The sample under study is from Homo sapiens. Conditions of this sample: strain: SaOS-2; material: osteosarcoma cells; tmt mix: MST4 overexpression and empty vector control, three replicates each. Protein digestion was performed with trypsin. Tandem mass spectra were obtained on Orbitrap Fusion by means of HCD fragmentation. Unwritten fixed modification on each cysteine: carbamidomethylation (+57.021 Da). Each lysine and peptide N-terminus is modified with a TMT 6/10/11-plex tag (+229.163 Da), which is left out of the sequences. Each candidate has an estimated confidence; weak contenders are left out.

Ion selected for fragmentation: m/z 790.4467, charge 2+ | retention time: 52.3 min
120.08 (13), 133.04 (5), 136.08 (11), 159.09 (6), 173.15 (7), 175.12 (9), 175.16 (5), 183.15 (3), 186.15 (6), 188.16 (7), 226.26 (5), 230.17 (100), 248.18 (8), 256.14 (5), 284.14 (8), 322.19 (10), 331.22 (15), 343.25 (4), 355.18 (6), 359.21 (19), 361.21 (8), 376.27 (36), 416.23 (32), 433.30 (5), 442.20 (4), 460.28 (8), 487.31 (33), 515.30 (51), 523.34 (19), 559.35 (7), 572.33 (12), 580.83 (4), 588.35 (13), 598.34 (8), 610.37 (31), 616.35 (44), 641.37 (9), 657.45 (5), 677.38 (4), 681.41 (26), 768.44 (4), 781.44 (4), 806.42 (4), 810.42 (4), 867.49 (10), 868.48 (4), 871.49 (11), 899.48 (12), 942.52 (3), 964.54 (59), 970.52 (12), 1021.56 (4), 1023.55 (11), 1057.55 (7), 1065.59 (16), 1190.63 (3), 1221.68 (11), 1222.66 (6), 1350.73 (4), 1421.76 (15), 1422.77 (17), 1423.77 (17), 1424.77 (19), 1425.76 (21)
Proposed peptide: EGVTPWASFK, 99%
Modified residues: only the fixed ones
Molecular formula: C69[13C]8H116N14[15N]2O19
Theoretical neutral mass: 1578.8812 Da
Error: -1.5 ppm
Share of listed intensity explained: 69%
Bonds covered: 9 of 9
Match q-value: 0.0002
Source protein: A-kinase anchor protein 12 (AKAP12, Q02952)
Residues: 605-614
Protein's organism: Homo sapiens
Interpreted peaks: immonium F 120.08, immonium W 159.09, tag ion 230.17, int PW-CO 256.14, int PW 284.14, a1 331.22, int PWA 355.18, b1 359.21, y1 376.27, b2 416.23, int PWAS 442.20, a3 487.31, b3 515.30, y2 523.34, a4 588.35, b4-H2O 598.34, y3 610.37, b4 616.35, y4 681.41, prec-H2O^2 781.44, y5 867.49, a6 871.49, b6 899.48, a7 942.52, y6 964.54, b7 970.52, b8 1057.55, y7 1065.59, y9 1221.68